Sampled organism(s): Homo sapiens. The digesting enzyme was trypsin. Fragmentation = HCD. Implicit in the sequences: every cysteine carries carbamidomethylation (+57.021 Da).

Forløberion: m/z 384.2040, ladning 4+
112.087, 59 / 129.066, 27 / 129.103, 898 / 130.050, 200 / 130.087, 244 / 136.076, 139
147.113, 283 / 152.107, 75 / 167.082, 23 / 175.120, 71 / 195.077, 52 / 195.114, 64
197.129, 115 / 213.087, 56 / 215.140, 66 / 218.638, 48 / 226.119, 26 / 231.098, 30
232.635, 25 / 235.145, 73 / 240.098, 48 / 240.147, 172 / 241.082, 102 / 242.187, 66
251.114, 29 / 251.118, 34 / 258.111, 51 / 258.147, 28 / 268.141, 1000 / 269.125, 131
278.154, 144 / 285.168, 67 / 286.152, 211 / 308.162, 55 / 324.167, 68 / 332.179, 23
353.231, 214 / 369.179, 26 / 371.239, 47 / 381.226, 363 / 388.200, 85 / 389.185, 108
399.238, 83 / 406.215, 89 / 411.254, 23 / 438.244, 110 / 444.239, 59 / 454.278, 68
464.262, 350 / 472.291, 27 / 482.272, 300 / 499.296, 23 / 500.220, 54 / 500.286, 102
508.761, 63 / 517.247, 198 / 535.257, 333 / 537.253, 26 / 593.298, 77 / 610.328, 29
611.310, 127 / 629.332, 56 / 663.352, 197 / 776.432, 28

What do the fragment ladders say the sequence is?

Converting the precursor at m/z 384.2040 (4+) to neutral mass gives 1532.787 Da.

Start at 19.018 (water plus a proton) and follow the y series from the C-terminus:
y1 147.113: +128.095 = K
y2 278.154: +131.041 = M
y3 406.215: +128.061 = Q
y4 535.257: +129.042 = E
y5 663.352: +128.095 = K
y6 776.432: +113.080 = L/I
End of the y ladder to MH+: 757.36 = an open gap

The b series is read from the N-terminus and starts from a proton (1.007):
b2 286.152: +285.145 = perhaps E + R, or V + W (order unknown)
b3 399.238: +113.086 = L/I
b4 500.286: +101.048 = T
b5 629.332: +129.046 = E

Given the precursor mass, the b ion at 629.332 and the y ion at 776.432 break bonds that are 129.04 apart: E

Reading, N- to C-terminus: [285.145 Da]LTEELKEQMK (unresolved stretches are given as masses). Leu and Ile weigh the same, so both are written L.

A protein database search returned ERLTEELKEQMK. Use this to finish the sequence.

285.145 Da is ER, whose residues add up to 285.144.
The whole peptide comes to 1532.787 Da, against 1532.787 measured.

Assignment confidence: high, 99%
Peak identities: 268.141 = b2-H2O, 129.103 = y1-H2O, 381.226 = b3-H2O, 535.257 = y4, 482.272 = b4-H2O, 147.113 = y1, 130.087 = y1-NH3, 286.152 = b2, 517.247 = y4-H2O, 663.352 = y5, 278.154 = y2, 269.125 = b2-NH3, 611.310 = b5-H2O, 197.129 = int LT-H2O, 389.185 = y3-NH3, 500.286 = b4, 406.215 = y3, 388.200 = y3-H2O, 399.238 = b3, 215.140 = int LT, 242.187 = int LK, 508.761 = y8-H2O++, 112.087 = R-NH3 immonium, 444.239 = y7-H2O++, 629.332 = b5, 213.087 = int TE-H2O, 258.111 = int EQ, 240.098 = int EQ-H2O, 371.239 = a3, 231.098 = int TE, 776.432 = y6, 258.147 = int KE, 472.291 = a4, 332.179 = y5++